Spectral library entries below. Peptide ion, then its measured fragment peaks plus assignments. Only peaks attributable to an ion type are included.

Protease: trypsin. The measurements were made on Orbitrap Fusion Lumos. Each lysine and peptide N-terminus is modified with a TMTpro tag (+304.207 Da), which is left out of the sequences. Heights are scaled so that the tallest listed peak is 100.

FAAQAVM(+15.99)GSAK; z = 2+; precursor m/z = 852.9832
424.288; 8 [a1]
451.321; 14 [y1]
452.283; 15 [b1]
522.353; 11 [y2]
523.318; 8 [b2]
594.352; 10 [b3]
666.412; 9 [y4]
722.415; 20 [b4]
749.449; 13 [y5-64]
793.454; 28 [b5]
820.982; 100 [precursor-64^2]
864.526; 9 [a6]
892.522; 23 [b6]
919.549; 17 [y7-64]
Confidence in the match: 99%

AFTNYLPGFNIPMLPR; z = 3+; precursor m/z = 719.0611
120.080; 4 [imm(F)]
136.075; 48 [imm(Y)]
155.081; 7 [int PG]
201.105; 1 [int PM-28]
229.100; 4 [int PM]
255.144; 9 [y2-17]
262.118; 3 [int FN]
272.171; 9 [y2]
302.149; 7 [int PGF]
342.183; 4 [int IPM]
368.228; 3 [y3-17]
376.251; 19 [b1]
385.254; 3 [y3]
416.192; 23 [int PGFN]
495.324; 2 [a2]
516.296; 3 [y4]
523.319; 17 [b2]
529.276; 13 [int PGFNI]
571.313; 4 [y10^2]
596.321; 4 [y5-17]
606.355; 9 [b3-18]
613.347; 63 [y5]
624.367; 15 [b3]
710.416; 8 [a4]
726.430; 7 [y6]
738.409; 100 [b4]
840.473; 15 [y7]
873.476; 18 [a5]
901.472; 41 [b5]
987.547; 8 [y8]
1014.556; 11 [b6]
1044.562; 14 [y9]
1124.595; 3 [y10-17]
1141.615; 86 [y10]
1254.697; 2 [y11]
Confidence in the match: 99%

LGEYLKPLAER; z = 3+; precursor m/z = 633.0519
175.118; 57 [y1]
282.180; 7 [int PLA]
304.161; 6 [y2]
305.214; 26 [tag ion]
358.171; 6 [y3-17]
375.198; 12 [y3]
390.303; 13 [a1]
418.298; 36 [b1]
475.320; 10 [b2]
568.307; 21 [y5-17]
585.333; 84 [y5]
604.361; 32 [b3]
647.394; 22 [y8^2]
656.908; 100 [b6^2]
740.426; 57 [y10^2]
761.977; 12 [b8^2]
767.423; 33 [b4]
1017.636; 19 [y6]
1130.717; 16 [y7]
1293.785; 12 [y8]
1479.843; 30 [y10]
Confidence in the match: 99%

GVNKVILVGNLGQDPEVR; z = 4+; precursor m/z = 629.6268
175.119; 4 [y1]
227.102; 3 [int PE]
250.644; 3 [y4^2]
257.160; 2 [y2-17]
271.139; 3 [int VGN]
274.187; 10 [y2]
285.155; 2 [int GNL]
305.214; 4 [tag ion]
362.234; 4 [b1]
384.222; 2 [int LVGN]
461.303; 6 [b2]
483.255; 5 [y4-17]
500.281; 69 [y4]
504.327; 78 [b4^2]
553.861; 100 [b5^2]
610.403; 80 [b6^2]
615.308; 6 [y5]
666.945; 48 [b7^2]
716.480; 13 [b8^2]
726.342; 2 [y6-17]
743.365; 7 [y6]
744.990; 9 [b9^2]
783.361; 2 [y7-17]
800.387; 38 [y7]
802.011; 14 [b10^2]
913.471; 5 [y8]
1010.491; 2 [y9-17]
1027.516; 6 [y9]
1067.510; 6 [y10-17]
1084.533; 13 [y10]
1166.576; 2 [y11-17]
1183.599; 5 [y11]
1296.687; 3 [y12]
Confidence in the match: 99%

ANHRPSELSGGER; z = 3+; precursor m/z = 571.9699
110.071; 12 [imm(H)]
175.119; 32 [y1]
348.257; 9 [a1]
376.256; 11 [b1]
383.718; 19 [b4-17^2]
392.230; 15 [b4^2]
490.298; 13 [b2]
505.239; 9 [y5]
535.768; 10 [y10-17^2]
548.797; 9 [b7^2]
612.809; 13 [y11^2]
618.321; 25 [y6]
913.440; 13 [y9-18]
931.447; 100 [y9]
Confidence in the match: 99%